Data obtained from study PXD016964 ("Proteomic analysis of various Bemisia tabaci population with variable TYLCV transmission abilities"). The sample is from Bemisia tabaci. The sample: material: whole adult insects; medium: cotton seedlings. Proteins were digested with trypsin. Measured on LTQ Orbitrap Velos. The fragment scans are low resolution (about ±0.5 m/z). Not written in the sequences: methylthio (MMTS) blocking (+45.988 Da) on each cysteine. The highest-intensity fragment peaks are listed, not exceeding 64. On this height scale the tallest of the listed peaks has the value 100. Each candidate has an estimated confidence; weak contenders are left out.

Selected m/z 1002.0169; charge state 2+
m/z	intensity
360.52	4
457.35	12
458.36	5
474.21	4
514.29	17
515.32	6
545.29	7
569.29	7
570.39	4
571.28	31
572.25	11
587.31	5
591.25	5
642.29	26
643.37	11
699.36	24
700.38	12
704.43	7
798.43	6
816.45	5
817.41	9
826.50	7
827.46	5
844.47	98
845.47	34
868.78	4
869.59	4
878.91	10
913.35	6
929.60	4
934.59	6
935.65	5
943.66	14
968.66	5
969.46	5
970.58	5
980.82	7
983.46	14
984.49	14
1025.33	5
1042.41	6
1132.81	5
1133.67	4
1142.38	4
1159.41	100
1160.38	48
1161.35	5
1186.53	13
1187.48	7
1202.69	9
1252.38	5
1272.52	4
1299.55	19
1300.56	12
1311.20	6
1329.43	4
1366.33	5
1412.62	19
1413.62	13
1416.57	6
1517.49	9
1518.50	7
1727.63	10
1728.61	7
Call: KFPITSGIPNMLLNDDEV (highly likely, 90%)
Modifications: none | Chemical formula: C89H143N21O29S | Calculated mass: 2002.0081 Da | Precursor error: +5.5 ppm | Cleavages seen: 11 of 17 | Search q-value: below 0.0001 | Species: Bemisia tabaci | Neutral mass: 2002.019 Da
Annotation: 591.25 y5 | 704.43 y6 +L | 817.41 y7 +L | 1159.41 y10 +PNM | 1272.52 y11 +I | 1329.43 y12 +G | 1416.57 y13 +S | 1517.49 y14 +T | 1727.63 y16 +PI | 587.31 b5 | 844.47 b8 +SGI | 1186.53 b11 +PNM | 1299.55 b12 +L | 1412.62 b13 +L | 878.91 b16^2 +NDD | 943.66 b17^2 +E | 1142.38 y10-17 | 569.29 b5-18 | 826.50 b8-18 | 816.45 a8 | 913.35 a9 | 845.47 b8+i | 1160.38 y10+i | 1187.48 b11+i | 1300.56 b12+i | 1413.62 b13+i | 1518.50 y14+i | 1728.61 y16+i